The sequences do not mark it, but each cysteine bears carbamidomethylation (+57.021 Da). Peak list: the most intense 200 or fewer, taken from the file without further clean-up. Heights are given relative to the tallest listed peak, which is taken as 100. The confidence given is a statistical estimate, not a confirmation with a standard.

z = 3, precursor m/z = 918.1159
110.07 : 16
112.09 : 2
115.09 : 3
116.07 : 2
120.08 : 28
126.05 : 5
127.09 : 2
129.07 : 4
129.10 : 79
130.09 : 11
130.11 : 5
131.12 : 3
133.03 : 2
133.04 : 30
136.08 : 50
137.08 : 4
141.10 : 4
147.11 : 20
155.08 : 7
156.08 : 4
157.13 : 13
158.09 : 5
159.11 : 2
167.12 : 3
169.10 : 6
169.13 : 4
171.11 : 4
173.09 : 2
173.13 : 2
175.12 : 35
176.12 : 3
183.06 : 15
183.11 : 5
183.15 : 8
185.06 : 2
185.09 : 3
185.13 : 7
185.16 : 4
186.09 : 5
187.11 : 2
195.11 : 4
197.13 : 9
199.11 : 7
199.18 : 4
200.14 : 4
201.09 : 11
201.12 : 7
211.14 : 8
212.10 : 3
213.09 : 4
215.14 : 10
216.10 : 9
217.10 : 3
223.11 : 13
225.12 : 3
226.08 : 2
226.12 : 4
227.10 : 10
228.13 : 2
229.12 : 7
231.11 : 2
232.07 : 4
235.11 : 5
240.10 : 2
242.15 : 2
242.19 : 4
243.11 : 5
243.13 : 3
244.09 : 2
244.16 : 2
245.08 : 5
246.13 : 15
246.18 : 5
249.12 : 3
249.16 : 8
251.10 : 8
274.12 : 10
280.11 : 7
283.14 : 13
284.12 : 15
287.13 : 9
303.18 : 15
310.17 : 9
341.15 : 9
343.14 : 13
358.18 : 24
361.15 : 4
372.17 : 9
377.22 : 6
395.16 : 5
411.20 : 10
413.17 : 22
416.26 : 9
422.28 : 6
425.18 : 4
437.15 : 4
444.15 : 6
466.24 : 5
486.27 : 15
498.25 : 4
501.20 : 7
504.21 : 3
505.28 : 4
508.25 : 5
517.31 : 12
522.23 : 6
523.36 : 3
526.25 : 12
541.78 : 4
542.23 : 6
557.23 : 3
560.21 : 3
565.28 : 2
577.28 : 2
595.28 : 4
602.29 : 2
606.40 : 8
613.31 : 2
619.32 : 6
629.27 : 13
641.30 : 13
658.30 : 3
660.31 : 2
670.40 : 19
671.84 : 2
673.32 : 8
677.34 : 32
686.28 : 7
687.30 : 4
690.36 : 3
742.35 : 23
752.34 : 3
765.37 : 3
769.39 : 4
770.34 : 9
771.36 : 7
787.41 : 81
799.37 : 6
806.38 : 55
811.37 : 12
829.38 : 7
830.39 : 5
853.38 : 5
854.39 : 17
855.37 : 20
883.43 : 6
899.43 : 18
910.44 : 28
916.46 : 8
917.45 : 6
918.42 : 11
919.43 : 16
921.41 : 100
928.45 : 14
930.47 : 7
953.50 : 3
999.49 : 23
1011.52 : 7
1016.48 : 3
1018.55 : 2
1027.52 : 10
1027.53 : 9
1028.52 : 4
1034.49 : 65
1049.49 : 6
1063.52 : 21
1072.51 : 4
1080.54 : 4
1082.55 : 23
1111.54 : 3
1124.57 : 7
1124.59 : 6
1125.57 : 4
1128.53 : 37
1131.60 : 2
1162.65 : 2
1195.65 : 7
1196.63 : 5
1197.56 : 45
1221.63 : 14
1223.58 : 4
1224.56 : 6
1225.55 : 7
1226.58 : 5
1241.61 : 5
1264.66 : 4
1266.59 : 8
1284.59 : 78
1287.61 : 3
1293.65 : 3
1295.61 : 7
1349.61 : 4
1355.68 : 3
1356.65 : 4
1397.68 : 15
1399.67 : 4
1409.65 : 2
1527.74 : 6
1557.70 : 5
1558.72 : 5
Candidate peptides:
1) ALKPIM[+15.9949]PGEEICISYLDECTLQR (prob. 0.99)
PTMs: oxidation on M6; Share of listed intensity explained: 39%; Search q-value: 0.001; From protein: Protein-lysine N-trimethyltransferase SMYD5 (LOC118276354, A0A2H1VJK9); Protein positions: 316-338; Observed mass: 2751.326 Da; Residues the ladder does not order: A1-L2, K3-I5, P7-E10
Assignments: 921.41 [y(7)+] | 1284.59 [y(10)+] | 1034.49 [y(8)+] | 806.38 [y(6)+] | 136.08 [Imm-Y] | 1197.56 [y(9)+] | 175.12 [y(1)+] | 677.34 [y(5)+] | 133.04 [Imm-C(cam)] | 358.18 [PIM[+15.9949] internal] | 1082.55 [b(10)+] | 413.17 [PGEE internal] | 670.40 [b(6)+] | 284.12 [PGE internal] | 1397.68 [y(11)+] | 486.27 [KPIM[+15.9949] internal] | 303.18 [y(2)+] | 343.14 [CIS-H2O internal] | 157.13 [a(2)+] | 517.31 [y(4)+] | 416.26 [y(3)+] | 197.13 [b(4)-NH3++] | 606.40 [b(6)-CH4SO+] | 916.46 [b(16)++] | 185.13 [b(2)+] | 686.28 [PGEEIC internal] | 1195.65 [b(11)+] | 1558.72 [y(12)+ isotope] | 158.09 [y(1)-NH3+] | 1557.70 [y(12)+] | 361.15 [CIS internal] | 769.39 [b(14)-H2O++] | 137.08 [Imm-Y isotope] | 541.78 [b(10)++] | 1355.68 [b(12)+] | 176.12 [y(1)+ isotope] | 1016.48 [y(8)-H2O+] | 504.21 [ECTL internal] | 523.36 [b(5)+] | 167.12 [b(2)-H2O+] | 660.31 [y(5)-NH3+] | 1018.55 [b(10)-CH4SO+] | 112.09 [Imm-R-NH3]

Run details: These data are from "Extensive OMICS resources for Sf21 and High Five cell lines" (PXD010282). Species in the dataset: Spodoptera frugiperda and Trichoplusia ni. Conditions of this sample: strain: Sf21; material: cells; extract: tryptic peptides, high pH reversed-phase prefractionated; method: MaxQuant Andromeda peak list, HCD FTMS. Peptides were generated by digestion with trypsin. Fragment m/z values are singly charged equivalents where a charge could be assigned, and as recorded otherwise.